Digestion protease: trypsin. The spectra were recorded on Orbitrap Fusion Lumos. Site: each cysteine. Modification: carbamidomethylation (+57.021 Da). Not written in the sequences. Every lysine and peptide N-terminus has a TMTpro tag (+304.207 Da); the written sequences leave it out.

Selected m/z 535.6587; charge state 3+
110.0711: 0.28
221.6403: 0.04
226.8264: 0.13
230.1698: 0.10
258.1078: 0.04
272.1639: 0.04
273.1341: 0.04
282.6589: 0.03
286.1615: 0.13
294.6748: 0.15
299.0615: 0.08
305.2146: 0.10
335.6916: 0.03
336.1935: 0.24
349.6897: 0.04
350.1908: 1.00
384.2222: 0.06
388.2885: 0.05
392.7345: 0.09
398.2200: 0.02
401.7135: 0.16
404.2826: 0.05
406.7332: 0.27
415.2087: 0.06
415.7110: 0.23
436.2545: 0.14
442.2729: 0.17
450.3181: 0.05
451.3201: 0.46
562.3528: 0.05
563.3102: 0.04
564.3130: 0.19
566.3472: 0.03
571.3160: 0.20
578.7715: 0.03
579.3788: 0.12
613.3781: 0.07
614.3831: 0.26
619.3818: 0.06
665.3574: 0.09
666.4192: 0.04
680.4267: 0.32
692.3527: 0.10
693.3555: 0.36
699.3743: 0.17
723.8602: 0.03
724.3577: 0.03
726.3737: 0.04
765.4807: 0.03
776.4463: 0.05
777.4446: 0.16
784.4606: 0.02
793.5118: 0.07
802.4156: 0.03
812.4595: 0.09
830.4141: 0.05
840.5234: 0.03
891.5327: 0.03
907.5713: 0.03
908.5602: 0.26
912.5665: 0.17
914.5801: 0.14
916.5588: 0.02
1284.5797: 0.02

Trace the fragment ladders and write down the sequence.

The neutral mass is 1603.954 Da for the 3+ precursor at m/z 535.6587.

Take water plus a proton (19.018) as the start and read the y series from the C-terminus:
y1 451.3201: +432.3023 = K(+304.21)
y2 579.3788: +128.0587 = Q
y3 680.4267: +101.0479 = T
y4 793.5118: +113.0851 = L/I
The last y ion falls 811.45 short of MH+, which corresponds to residues left unassigned

Take a proton (1.007) as the start and read the b series from the N-terminus:
b1 442.2729: +441.2656 = H with the terminal +304.21
b2 571.3160: +129.0431 = E
b3 699.3743: +128.0583 = Q
b4 812.4595: +113.0852 = L/I

The spectrum is assigned to HEQLITQK, calculated mass 1603.954 Da. Caveat: nothing in these steps tells L from I.

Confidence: very strong, 99%
Ions assigned:
110.0711: Imm-H
221.6403: b1^2+
258.1078: int EQ
286.1615: b2^2+
305.2146: whole tag
350.1908: b3^2+
398.2200: b4-NH3^2+
406.7332: b4^2+
442.2729: b1
451.3201: y1
562.3528: y2-NH3
571.3160: b2
579.3788: y2
680.4267: y3
699.3743: b3
784.4606: a4
793.5118: y4
812.4595: b4